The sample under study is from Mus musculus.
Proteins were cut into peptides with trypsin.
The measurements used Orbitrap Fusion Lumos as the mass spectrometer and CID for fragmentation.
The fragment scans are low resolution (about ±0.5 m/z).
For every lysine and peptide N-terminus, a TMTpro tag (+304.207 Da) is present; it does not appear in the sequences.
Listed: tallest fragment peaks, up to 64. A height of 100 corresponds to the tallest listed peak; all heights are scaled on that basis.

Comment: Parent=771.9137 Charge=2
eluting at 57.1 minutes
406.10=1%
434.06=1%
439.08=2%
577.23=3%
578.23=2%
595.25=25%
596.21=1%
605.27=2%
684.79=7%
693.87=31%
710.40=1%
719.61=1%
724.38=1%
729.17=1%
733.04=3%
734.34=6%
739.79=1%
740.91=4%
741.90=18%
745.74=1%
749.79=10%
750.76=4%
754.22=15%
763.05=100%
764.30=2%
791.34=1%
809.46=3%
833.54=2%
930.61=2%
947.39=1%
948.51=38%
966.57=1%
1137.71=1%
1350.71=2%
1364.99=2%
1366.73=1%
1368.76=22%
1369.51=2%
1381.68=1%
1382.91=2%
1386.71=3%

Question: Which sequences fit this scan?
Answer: TAQEVDTYRR
Chance of being right: 99%

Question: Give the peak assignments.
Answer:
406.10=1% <n/a>
434.06=1% <n/a>
439.08=2% <n/a>
577.23=3% <n/a>
578.23=2% <n/a>
595.25=25% <y4>
596.21=1% <y4 M+1>
605.27=2% <n/a>
684.79=7% <b9 2+>
693.87=31% <n/a>
710.40=1% <n/a>
719.61=1% <n/a>
724.38=1% <n/a>
729.17=1% <n/a>
733.04=3% <n/a>
734.34=6% <b4>
739.79=1% <n/a>
740.91=4% <n/a>
741.90=18% <n/a>
745.74=1% <n/a>
749.79=10% <n/a>
750.76=4% <n/a>
754.22=15% <n/a>
763.05=100% <prec-H2O 2+>
764.30=2% <n/a>
791.34=1% <n/a>
809.46=3% <y6>
833.54=2% <b5>
930.61=2% <n/a>
947.39=1% <n/a>
948.51=38% <b6>
966.57=1% <n/a>
1137.71=1% <n/a>
1350.71=2% <b9-H2O>
1364.99=2% <n/a>
1366.73=1% <n/a>
1368.76=22% <b9>
1369.51=2% <n/a>
1381.68=1% <n/a>
1382.91=2% <n/a>
1386.71=3% <n/a>

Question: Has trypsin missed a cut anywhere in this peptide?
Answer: 1, located after R9.

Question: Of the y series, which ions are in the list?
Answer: y4 and y6.

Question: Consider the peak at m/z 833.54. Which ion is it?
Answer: Ion b5 is the peak at m/z 833.54: the first 5 residues (TAQEV), charge 1+.